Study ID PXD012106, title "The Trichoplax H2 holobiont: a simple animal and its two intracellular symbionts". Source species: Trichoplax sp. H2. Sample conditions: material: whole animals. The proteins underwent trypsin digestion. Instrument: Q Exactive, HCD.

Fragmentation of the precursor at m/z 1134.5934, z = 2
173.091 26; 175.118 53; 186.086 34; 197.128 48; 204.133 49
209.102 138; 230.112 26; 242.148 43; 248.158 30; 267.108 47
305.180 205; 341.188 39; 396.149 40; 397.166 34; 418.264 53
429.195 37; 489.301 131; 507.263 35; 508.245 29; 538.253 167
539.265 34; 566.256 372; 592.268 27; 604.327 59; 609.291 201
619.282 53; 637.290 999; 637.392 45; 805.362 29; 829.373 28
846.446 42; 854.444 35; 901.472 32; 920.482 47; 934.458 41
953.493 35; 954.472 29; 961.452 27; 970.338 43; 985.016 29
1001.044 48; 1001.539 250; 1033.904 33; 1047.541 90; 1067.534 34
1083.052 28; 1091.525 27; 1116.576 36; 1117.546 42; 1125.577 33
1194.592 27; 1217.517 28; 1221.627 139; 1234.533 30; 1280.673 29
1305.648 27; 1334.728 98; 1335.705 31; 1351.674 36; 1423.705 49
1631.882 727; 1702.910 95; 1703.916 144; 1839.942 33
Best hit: VAEEHAPSIIFIDEIDAIGTK
ID confidence: 0.99
Mods: none; Molecular formula: C102H162N24O34; Theoretical neutral mass: 2267.1685 Da; Mass error: +1.6 ppm; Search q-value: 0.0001; Protein match: 26S proteasome regulatory chain 4 (TRIADDRAFT_36673, B3SAJ1); Position in protein: 245-265; Order taken from the database: V1-E3, P7-I9, F11-D13, E14-I15, T20-K21
Explained peaks: 209.10 [int. HA], 242.15 [int. AIG], 248.16 [y2], 267.11 [int. EH], 305.18 [y3], 396.15 [int. EEH], 418.26 [y4], 429.20 [b4], 489.30 [y5], 566.26 [b5], 604.33 [y6], 609.29 [a6], 619.28 [b6-H2O], 637.29 [b6], 846.45 [y8], 920.48 [y17 2+], 934.46 [b9], 985.02 [y18 2+], 1047.54 [b10], 1125.58 [prec-H2O 2+], 1221.63 [y11], 1631.88 [y15], 1702.91 [y16], 1703.92 [y16 iso1]